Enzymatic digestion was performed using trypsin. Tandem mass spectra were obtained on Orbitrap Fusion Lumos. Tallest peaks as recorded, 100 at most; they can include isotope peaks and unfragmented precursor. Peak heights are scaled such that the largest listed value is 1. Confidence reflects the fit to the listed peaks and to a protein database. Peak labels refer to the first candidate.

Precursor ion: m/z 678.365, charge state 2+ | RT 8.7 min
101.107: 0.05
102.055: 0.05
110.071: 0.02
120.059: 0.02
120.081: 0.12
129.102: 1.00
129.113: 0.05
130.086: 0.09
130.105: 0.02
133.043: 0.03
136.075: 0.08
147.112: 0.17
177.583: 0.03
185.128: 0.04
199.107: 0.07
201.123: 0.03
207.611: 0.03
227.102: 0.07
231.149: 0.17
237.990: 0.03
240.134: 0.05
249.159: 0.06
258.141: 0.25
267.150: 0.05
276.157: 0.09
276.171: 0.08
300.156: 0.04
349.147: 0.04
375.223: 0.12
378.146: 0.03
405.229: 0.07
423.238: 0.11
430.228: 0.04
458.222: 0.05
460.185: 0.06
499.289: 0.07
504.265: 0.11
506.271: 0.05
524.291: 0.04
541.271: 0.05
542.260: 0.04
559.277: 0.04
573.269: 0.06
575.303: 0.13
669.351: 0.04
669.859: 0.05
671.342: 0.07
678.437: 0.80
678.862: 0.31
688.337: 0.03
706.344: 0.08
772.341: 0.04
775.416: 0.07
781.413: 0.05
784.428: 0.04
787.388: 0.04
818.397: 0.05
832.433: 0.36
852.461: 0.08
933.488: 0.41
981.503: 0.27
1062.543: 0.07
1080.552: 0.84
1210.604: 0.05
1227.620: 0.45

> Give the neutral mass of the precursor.
By the relation M = (m/z − 1.00728) × 2, M is 1354.715 Da.

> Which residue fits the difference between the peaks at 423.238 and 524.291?
Taking the difference yields 101.053, in agreement with threonine (T), residue mass 101.048.

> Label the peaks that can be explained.
y1-H2O 129.102
y11 1227.620
y9 933.488
y8 832.433
b9 981.503
y2-H2O 258.141
y1 147.112
y5 575.303
y3 375.223
immonium F 120.081
b3 423.238
y4 504.265
y2 276.157
y1-NH3 130.086
b8 852.461
b2 276.171
y7 775.416
b3-H2O 405.229
b7 781.413
immonium E 102.055
prec-NH3 2+ 669.859
a1 101.107
b4-H2O 506.271
y11-NH3 1210.604
prec-H2O 2+ 669.351
int. AEV 300.156
int. LA 185.128
b4 524.291
int. SL 201.123
y1-H2O M+1 130.105

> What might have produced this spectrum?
{"KFFTGSLAEVEK": "99%"}

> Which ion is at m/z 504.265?
m/z 504.265 is assigned as y4, that is, the last 4 residues (EVEK), charge 1+.